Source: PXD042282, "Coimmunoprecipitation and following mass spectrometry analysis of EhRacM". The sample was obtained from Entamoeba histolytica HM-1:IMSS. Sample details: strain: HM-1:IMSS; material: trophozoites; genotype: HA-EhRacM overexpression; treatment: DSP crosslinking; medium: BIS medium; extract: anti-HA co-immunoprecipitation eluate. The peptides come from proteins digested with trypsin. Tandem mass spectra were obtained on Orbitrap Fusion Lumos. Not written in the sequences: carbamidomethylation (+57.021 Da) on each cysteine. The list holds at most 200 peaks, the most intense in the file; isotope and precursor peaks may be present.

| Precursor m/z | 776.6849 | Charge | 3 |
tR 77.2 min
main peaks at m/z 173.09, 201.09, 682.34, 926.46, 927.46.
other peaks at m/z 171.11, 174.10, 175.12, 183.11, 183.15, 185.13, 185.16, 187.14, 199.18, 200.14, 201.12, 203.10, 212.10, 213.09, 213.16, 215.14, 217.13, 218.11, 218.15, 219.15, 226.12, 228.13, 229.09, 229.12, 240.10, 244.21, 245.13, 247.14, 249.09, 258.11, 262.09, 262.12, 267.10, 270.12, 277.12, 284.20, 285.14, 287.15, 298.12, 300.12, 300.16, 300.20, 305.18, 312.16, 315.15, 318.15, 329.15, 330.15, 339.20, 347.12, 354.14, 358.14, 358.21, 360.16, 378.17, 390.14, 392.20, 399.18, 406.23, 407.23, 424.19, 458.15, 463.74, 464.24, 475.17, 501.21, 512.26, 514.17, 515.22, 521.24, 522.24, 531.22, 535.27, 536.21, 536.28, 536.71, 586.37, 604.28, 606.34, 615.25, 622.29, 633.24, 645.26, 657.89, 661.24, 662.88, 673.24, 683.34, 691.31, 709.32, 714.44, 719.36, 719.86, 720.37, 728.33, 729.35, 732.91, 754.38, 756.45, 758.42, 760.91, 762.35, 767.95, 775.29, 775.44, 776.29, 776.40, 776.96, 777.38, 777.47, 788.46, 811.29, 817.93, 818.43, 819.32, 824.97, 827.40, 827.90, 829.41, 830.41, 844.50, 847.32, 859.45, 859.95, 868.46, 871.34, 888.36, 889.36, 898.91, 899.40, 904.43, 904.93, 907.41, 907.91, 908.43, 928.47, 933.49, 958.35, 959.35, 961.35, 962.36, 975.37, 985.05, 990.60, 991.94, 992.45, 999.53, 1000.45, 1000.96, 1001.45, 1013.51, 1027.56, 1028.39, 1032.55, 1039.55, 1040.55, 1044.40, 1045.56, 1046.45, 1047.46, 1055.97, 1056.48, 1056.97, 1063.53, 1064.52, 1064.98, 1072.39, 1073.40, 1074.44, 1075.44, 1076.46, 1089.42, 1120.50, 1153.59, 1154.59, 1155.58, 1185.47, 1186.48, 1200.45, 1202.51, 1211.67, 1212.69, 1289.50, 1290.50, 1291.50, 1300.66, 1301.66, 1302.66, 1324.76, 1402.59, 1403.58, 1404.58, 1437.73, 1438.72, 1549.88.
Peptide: AEQWCSEHFNIPFFETSAK
ID confidence: 99%
Close rivals: none in contention
Theoretical neutral mass: 2327.0317 Da
Bond coverage: 15 of 18
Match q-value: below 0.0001
Precursor neutral mass: 2327.033 Da
Order not shown by the fragments: A1-E2, S6-E7, A18-K19
Annotated peaks: 926.46 is y8; 173.09 is a2; 927.46 is y8 13C; 201.09 is b2; 682.34 is y6; 329.15 is b3; 406.23 is y4; 829.41 is y7; 463.74 is y8 2+; 1289.50 is b10; 1000.96 is y16 2+ 13C; 907.91 is y15 2+ 13C; 535.27 is y5; 217.13 is int PF-CO; 464.24 is y8 2+ 13C; 1056.48 is y17-NH3 2+ 13C; 907.41 is y15 2+; 1290.50 is b10 13C; 305.18 is y3; 245.13 is int PF; 928.47 is y8 13C2; 1153.59 is y10; 1000.45 is y16 2+; 830.41 is y7 13C; 1055.97 is y17-NH3 2+; 1154.59 is y10 13C; 1001.45 is y16 2+ 13C2; 1300.66 is y11; 683.34 is y6 13C; 521.24 is int PFFE; 1039.55 is y9; 218.15 is y2; 1437.73 is y12; 258.11 is int EQ; 1301.66 is y11 13C; 1402.59 is b11; 392.20 is int PFF; 719.36 is y12 2+; 354.14 is int SEH; 992.45 is y16-NH3 2+ 13C; 240.10 is int EQ-H2O; 201.12 is y2-NH3; 622.29 is int PFFET; 277.12 is int FE; 719.86 is y12 2+ 13C; 898.91 is y15-NH3 2+; 645.26 is b10 2+; 515.22 is b4; 1040.55 is y9 13C; 399.18 is int HFN; 285.14 is int HF; 200.14 is y2-H2O; 407.23 is y4 13C; 174.10 is a2 13C; 522.24 is int PFFE 13C; 1291.50 is b10 13C2; 358.21 is int IPF; 827.40 is y14 2+; 262.12 is int FN; 991.94 is y16-NH3 2+; 1438.72 is y12 13C; 512.26 is int HFNI; 827.90 is y14 2+ 13C; 228.13 is int NI; 1028.39 is b8; 514.17 is int CSEH; 287.15 is int QW-CO; 720.37 is y12 2+ 13C2; 330.15 is b3 13C; 1302.66 is y11 13C2; 1403.58 is b11 13C; 1120.50 is y18-NH3 2+; 475.17 is int QWC; 536.28 is y5 13C; 899.40 is y15-NH3 2+ 13C; 709.32 is int PFFETS; 1404.58 is b11 13C2; 347.12 is int WC; 315.15 is int QW; 378.17 is int FET; 501.21 is int SEHF; 424.19 is int FFE; 360.16 is int FET-H2O